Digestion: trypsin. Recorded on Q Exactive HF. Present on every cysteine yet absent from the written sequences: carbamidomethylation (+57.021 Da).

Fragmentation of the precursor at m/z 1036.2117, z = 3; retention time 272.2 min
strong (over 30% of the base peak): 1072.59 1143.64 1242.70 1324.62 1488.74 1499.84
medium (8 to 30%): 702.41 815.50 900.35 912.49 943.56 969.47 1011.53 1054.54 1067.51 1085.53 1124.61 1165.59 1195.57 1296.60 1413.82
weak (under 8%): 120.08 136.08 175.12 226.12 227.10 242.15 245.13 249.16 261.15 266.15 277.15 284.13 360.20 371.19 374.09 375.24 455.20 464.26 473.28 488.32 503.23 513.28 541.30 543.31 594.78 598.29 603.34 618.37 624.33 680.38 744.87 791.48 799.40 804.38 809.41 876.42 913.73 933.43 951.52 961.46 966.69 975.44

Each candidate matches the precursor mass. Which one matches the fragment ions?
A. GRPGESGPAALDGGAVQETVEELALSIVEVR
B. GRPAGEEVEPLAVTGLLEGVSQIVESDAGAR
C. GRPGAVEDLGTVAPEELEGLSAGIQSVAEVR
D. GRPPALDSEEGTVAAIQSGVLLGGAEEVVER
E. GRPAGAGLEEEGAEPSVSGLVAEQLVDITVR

GRPAGAGLEEEGAEPSVSGLVAEQLVDITVR, labeled E.

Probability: 0.99
What each peak is: 175.12 -> y1 | 226.12 -> int(PAG) | 227.10 -> int(EP) | 242.15 -> int(QL) | 375.24 -> y3 | 488.32 -> y4 | 541.30 -> int(PSVSGL) | 598.29 -> b13++ | 603.34 -> y5 | 680.38 -> b8 | 702.41 -> y6 | 804.38 -> b17++ | 809.41 -> b9 | 815.50 -> y7 | 876.42 -> b19++ | 943.56 -> y8 | 1067.51 -> b11 | 1072.59 -> y9 | 1143.64 -> y10 | 1195.57 -> b13 | 1242.70 -> y11 | 1324.62 -> b14 | 1499.84 -> y14